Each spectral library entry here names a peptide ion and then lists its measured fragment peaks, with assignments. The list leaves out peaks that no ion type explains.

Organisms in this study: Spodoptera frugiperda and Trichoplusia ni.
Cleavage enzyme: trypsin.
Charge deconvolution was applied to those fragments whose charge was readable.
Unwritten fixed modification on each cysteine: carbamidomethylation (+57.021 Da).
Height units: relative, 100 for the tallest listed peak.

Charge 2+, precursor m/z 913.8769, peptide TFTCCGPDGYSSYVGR
120.081 16 Imm-F
133.043 30 Imm-C(cam)
136.076 15 Imm-Y
175.119 20 y1
221.129 87 a2
232.141 52 y2
234.091 8 internal TC-CO
249.124 53 b2
262.086 28 internal TC
270.108 13 internal GPD
321.069 11 internal CC
331.209 19 y3
332.162 17 b3-H2O
350.171 16 b3
378.091 7 internal CCG
430.139 8 internal CGPD
494.273 14 y4
581.305 19 y5
668.336 46 y6
831.400 16 y7
870.405 7 y8-H2O
888.421 88 y8
1003.449 10 y9
1082.492 13 y10-H2O
1100.501 74 y10
1139.507 8 y11-H2O
1157.523 100 y11
1300.535 12 y12-NH3
1317.554 54 y12
1477.585 18 y13
1578.626 17 y14
Conf.: 99%

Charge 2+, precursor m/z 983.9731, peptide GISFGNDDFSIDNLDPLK
120.081 87 Imm-F
129.102 32 y1-H2O
130.086 19 y1-NH3
143.118 43 a2
147.113 43 y1
171.113 30 b2
173.128 6 internal IS-CO
183.149 17 internal PL-CO
201.123 11 internal IS
205.099 8 internal FG
211.144 17 internal PL
213.087 10 internal DP
230.077 9 internal ND
240.134 25 b3-H2O
258.145 49 b3
260.197 11 y2
292.130 7 internal SFG
357.249 100 y3
472.279 18 y4
585.358 6 y5
699.406 23 y6
814.431 29 y7
927.516 13 y8
1014.548 37 y9
1161.620 21 y10
1276.645 17 y11
1391.674 13 y12
1562.730 16 y14
Conf.: 99%

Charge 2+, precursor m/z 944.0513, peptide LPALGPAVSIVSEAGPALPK
129.102 44 y1-H2O
147.113 16 y1
183.149 22 a2
211.144 34 b2
226.119 22 internal GPA
226.154 14 y2-H2O
244.166 76 y2
268.165 16 internal LGP
282.181 100 b3
339.203 37 internal PALG
357.249 8 y3
367.271 27 a4
395.266 11 b4
424.292 19 a5
452.287 11 b5
507.292 14 internal PALGPA
525.345 16 y5
582.362 20 y6
653.398 16 y7
719.448 13 b8
869.474 21 y9
968.542 25 y10
1018.636 12 b11
1081.622 11 y11
1168.658 47 y12
1267.730 8 y13
1362.755 10 b15
1435.816 32 y15
1492.839 38 y16
1774.016 10 y19
Conf.: 99%